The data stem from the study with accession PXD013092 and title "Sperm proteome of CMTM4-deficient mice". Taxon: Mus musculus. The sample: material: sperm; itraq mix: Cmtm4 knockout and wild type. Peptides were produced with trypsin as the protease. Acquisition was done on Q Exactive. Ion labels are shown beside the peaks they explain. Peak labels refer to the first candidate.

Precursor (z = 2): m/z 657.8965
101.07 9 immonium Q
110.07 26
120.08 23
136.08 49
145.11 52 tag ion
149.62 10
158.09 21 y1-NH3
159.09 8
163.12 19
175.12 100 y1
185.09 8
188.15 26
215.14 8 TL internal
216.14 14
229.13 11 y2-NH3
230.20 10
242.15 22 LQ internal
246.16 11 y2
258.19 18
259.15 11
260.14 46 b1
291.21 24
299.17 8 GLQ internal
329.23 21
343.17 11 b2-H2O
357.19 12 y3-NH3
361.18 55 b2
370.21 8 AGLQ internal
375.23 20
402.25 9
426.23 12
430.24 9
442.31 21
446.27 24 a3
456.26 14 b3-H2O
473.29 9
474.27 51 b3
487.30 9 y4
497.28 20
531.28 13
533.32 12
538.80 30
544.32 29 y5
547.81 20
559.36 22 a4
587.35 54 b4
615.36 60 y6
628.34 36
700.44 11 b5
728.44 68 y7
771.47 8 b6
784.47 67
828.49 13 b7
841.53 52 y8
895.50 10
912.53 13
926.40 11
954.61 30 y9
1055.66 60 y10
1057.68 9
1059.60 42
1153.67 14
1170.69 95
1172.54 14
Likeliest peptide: (+144.10)-N(+0.98)TLLIAGLQAR
Est. probability: 0.99
Mods: an iTRAQ 4-plex tag on the N-terminus and deamidation on N1
Formula: C55[13C]3H103N16[15N]O17
Calculated mass: 1313.7789 Da
Precursor mass error: -0.3 ppm
Share of listed intensity explained: 54%
Bonds covered: 9 of 10
From protein: Dolichyl-diphosphooligosaccharide--protein glycosyltransferase 48 kDa subunit (Ddost, O54734)
Protein positions: 225-235
Taxon: Mus musculus
Residues the ladder does not order: L8-Q9